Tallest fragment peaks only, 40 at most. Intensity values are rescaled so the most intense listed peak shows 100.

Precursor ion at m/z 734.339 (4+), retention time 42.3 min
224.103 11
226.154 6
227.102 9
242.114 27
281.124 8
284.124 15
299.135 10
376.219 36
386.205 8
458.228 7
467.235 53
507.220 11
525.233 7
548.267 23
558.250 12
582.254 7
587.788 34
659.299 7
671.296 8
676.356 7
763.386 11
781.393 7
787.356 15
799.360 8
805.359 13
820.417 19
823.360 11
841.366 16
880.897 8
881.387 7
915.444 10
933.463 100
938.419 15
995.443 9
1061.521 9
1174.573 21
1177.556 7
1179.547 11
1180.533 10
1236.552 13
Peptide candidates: {"GPSGPQGP(ox)GGP(ox)P(ox)GPKGNSGEP(ox)GAP(ox)GSKGDTGAK": "15%", "GPSGPQGP(ox)GGPP(ox)GP(ox)KGNSGEP(ox)GAP(ox)GSKGDTGAK": "15%"}
The site of the modification is ambiguous.
Neutral mass: 2933.327 Da
Assigned peaks (first sequence):
y10 933.463
y10++ 467.235
y4 376.219
y13++ 587.788
b3 242.114
y6 548.267
y13 1174.573
y9 820.417
int GP(ox)P(ox) 284.124
int P(ox)GSKGD 558.250
b3-H2O 224.103
b6-NH3 507.220
y10-H2O 915.444
b4 299.135
y12 1061.521
int P(ox)P(ox) 227.102
int P(ox)GSK 386.205
b4-H2O 281.124
b20++ 880.897
y7 676.356
y26++ 1177.556
y10-H2O++ 458.228
int PK 226.154

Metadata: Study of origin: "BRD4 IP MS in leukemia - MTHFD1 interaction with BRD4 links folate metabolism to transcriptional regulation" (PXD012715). This sample is of Homo sapiens origin. Enzymatic digestion was performed using trypsin. Fragmentation by HCD; spectra measured on Q Exactive.